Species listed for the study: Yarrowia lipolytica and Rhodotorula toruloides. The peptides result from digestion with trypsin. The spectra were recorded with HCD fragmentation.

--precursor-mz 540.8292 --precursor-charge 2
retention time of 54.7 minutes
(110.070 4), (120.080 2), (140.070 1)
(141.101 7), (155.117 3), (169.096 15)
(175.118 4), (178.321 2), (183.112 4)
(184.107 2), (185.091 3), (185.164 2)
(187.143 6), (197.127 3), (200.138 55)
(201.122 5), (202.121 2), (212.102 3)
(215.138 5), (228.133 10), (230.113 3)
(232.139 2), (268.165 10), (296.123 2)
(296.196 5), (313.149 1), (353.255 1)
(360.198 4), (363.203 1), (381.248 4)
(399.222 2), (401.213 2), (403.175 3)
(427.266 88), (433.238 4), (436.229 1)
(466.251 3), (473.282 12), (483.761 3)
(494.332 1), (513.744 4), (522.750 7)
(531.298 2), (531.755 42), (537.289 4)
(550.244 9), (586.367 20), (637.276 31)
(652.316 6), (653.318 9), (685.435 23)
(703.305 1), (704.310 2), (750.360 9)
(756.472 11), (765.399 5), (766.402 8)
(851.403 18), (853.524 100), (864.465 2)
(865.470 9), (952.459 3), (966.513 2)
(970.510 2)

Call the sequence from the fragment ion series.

Precursor neutral mass is 1079.644 Da (m/z 540.8292, charge state 2+).

The y ions, taken from the C-terminus, build up from water plus a proton (19.018):
y1 175.118: +156.100 = R
y2 232.139: +57.021 = G
y3 360.198: +128.059 = Q
y4 473.282: +113.084 = L/I
y5 586.367: +113.085 = L/I
y6 685.435: +99.068 = V
y7 756.472: +71.037 = A
y8 853.524: +97.052 = P
Beyond the last y ion, up to the whole peptide (MH+): 227.13 = a gap consistent with A + R, or L/I + N, or Q + V

From these steps alone: <gap 227.13>PAVLLQGR. Read L as L or I.

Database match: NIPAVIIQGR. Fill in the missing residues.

- NI: calculated 227.127, observed 227.13
The whole peptide comes to 1079.645 Da, against 1079.644 measured.

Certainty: confident, 99%
Annotated peaks:
ion	m/z
int. PA-CO	141.101
int. PA	169.096
y1	175.118
a2	200.138
b2	228.133
y2	232.139
int. PAV	268.165
y3	360.198
int. IPAV	381.248
y8(2+)	427.266
y4	473.282
int. PAVII	494.332
y5	586.367
y6	685.435
y7	756.472
y8	853.524
Likely also present: QTTLSFC[Nethylmaleimide]R (2+, m/z 540.76): b2 230.113, y2 403.175, y3 550.244, y4 637.276, y5 750.360, y6 851.403, y7 952.459